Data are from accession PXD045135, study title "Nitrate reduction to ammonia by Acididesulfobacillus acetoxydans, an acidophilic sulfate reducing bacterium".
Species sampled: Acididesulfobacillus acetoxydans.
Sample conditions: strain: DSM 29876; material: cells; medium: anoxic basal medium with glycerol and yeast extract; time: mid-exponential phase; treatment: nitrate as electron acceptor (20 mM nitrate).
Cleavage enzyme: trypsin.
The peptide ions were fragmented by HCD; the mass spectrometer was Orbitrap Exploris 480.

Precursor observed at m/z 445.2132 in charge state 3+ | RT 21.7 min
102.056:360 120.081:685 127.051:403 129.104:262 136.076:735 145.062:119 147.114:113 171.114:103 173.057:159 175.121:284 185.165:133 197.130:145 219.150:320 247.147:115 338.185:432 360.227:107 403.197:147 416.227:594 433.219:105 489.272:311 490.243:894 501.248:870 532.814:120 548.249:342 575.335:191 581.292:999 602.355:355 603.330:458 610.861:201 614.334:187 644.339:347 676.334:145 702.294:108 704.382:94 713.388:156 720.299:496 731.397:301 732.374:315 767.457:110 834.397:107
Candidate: GDFREDLYYR
Estimated probability: 0.99
Bond coverage: 5 of 9
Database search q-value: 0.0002
Measured neutral mass: 1332.618 Da
Residues whose order the peaks leave open: G1-D2, F3-D6
Assignments: 581.292 y8²⁺, 501.248 y3, 136.076 imm(Y), 120.081 imm(F), 720.299 b6, 338.185 y2, 102.056 imm(E), 548.249 internal-DFRE, 175.121 y1, 614.334 y4, 173.057 b2, 145.062 a2, 702.294 b6-H2O
Apparently also in the isolation window: RFEGLEIENVK (3+, m/z 445.24): 147.114 y1, 360.227 y3, 433.219 b3, 489.272 y4, 490.243 b4, 602.355 y5, 603.330 b5, 731.397 y6, 732.374 b6